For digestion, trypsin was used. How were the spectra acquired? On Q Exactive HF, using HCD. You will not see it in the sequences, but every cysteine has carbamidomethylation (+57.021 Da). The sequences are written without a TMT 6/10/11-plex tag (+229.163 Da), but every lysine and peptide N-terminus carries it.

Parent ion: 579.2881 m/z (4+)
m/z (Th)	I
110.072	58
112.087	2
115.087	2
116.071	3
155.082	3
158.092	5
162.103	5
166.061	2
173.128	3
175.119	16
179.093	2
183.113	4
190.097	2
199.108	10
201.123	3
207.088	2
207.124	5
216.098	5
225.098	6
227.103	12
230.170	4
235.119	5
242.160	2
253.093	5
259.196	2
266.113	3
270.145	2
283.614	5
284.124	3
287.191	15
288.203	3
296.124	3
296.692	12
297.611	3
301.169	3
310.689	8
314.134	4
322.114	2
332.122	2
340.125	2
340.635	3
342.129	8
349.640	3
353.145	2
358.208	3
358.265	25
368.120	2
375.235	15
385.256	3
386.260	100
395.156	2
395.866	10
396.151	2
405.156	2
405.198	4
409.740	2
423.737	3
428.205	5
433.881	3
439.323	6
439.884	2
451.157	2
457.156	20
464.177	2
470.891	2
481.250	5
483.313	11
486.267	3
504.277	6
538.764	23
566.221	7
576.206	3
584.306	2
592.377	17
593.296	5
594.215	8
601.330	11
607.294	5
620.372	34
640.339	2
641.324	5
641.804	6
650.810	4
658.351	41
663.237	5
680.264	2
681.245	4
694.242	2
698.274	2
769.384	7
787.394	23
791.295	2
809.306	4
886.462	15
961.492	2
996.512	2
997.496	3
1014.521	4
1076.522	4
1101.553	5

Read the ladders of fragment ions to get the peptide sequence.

The neutral mass calculated from the precursor m/z 579.2881 and charge 4+ is 2313.123 Da.

Beginning at water plus a proton (19.018), read the y ions from the C-terminus:
y1 175.119: +156.101 = R
y2 288.203: +113.084 = L/I
y3 375.235: +87.032 = S
y4 504.277: +129.042 = E
y5 601.330: +97.053 = P
y6 658.351: +57.021 = G
y7 787.394: +129.043 = E
y8 886.462: +99.068 = V
y9 1014.521: +128.059 = Q
y10 1101.553: +87.032 = S
Whole peptide (MH+) minus the last y ion: 1212.58 = an unread stretch

Beginning at a proton (1.007), read the b ions from the N-terminus:
b1 287.191: +286.184 = G with the terminal +229.16
b2 386.260: +99.069 = V
b3 483.313: +97.053 = P
b4 620.372: +137.059 = H
b(n) 961.492: +341.120 = an unread stretch
b(n) 1076.522: +115.030 = D

b 1076.522 plus y 1101.553 differs from the neutral mass plus two protons by 137.06 = H

These steps get as far as GVPH<gap 341.120>DHSQVEGPESLR, leaving the gaps open. L is written for L/I.

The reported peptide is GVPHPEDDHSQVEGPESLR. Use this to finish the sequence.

PED weighs 341.122, for the gap of 341.120.
Its calculated mass is 2313.119 Da, and the precursor gives 2313.123.

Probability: 99%
Identified fragments: 110.072 [Imm-H], 112.087 [Imm-R-NH3], 155.082 [internal-GP], 158.092 [y1-NH3], 173.128 [internal-SL-CO], 175.119 [y1], 183.113 [internal-SL-H2O], 199.108 [internal-PE-CO], 201.123 [internal-SL], 207.088 [internal-HS-H2O], 207.124 [internal-PH-CO], 216.098 [internal-SQ], 225.098 [internal-HS], 227.103 [internal-PE], 230.170 [intact tag], 235.119 [internal-PH], 253.093 [internal-DH], 259.196 [a1], 266.113 [internal-EGP-H2O], 284.124 [internal-EGP], 287.191 [b1], 288.203 [y2], 296.124 [internal-PES-H2O], 301.169 [y5++], 310.689 [b4++], 314.134 [internal-PES], 322.114 [internal-DHS-H2O], 340.125 [internal-DHS], 342.129 [internal-PED], 358.208 [y3-NH3], 358.265 [a2], 368.120 [internal-DDH], 375.235 [y3], 386.260 [b2], 405.198 [b9+++], 423.737 [b6++], 457.156 [internal-PEDD], 481.250 [b7++], 483.313 [b3], 486.267 [y4-H2O], 504.277 [y4], 538.764 [b8++], 584.306 [y5-NH3], 592.377 [a4], 594.215 [internal-PEDDH], 601.330 [y5], 607.294 [b9++], 620.372 [b4], 640.339 [y6-H2O], 641.324 [y6-NH3], 641.804 [b10-H2O++], 650.810 [b10++], 658.351 [y6], 681.245 [internal-PEDDHS], 769.384 [y7-H2O], 787.394 [y7], 886.462 [y8], 961.492 [b7], 996.512 [y9-H2O], 997.496 [y9-NH3], 1014.521 [y9], 1076.522 [b8], 1101.553 [y10]